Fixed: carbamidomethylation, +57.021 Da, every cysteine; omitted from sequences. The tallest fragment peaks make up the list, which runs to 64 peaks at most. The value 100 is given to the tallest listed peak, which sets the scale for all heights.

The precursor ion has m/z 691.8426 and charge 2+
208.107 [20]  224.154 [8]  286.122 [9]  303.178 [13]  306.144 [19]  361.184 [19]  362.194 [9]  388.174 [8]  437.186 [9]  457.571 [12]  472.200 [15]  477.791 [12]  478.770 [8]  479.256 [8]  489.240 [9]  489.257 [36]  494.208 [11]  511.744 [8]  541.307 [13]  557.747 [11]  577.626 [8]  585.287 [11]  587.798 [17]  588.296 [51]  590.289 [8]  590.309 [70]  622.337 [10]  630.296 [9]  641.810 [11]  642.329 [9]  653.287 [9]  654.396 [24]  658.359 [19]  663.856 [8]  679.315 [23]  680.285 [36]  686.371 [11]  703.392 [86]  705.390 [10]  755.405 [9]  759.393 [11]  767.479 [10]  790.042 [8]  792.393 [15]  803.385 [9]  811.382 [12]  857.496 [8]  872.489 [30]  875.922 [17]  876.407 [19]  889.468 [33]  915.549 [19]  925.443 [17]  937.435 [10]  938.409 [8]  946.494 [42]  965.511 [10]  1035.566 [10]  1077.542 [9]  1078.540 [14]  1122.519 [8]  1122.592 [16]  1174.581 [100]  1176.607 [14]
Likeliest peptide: [-17.0265]-QPPMGWLTWQR
Conf.: confident
Formula: C65H91N17O15S; Theoretical neutral mass: 1381.6601 Da
Identified fragments: {"303.178": "y2", "489.257": "y3", "590.309": "y4", "703.392": "y5", "889.468": "y6", "946.494": "y7", "1077.542": "y8", "1174.581": "y9", "587.798": "y9^2+", "306.144": "b3", "437.186": "b4", "494.208": "b5", "680.285": "b6", "686.371": "y5-17", "876.407": "b8-18", "286.122": "int. PMG", "472.200": "int. PMGW", "585.287": "int. PMGWL"}

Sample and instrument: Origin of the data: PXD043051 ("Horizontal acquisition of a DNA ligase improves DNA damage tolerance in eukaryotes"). The sample was obtained from Adineta vaga. Sample details: material: whole animal soluble protein extract. The proteins underwent trypsin digestion. What were the spectra measured on? timsTOF Pro.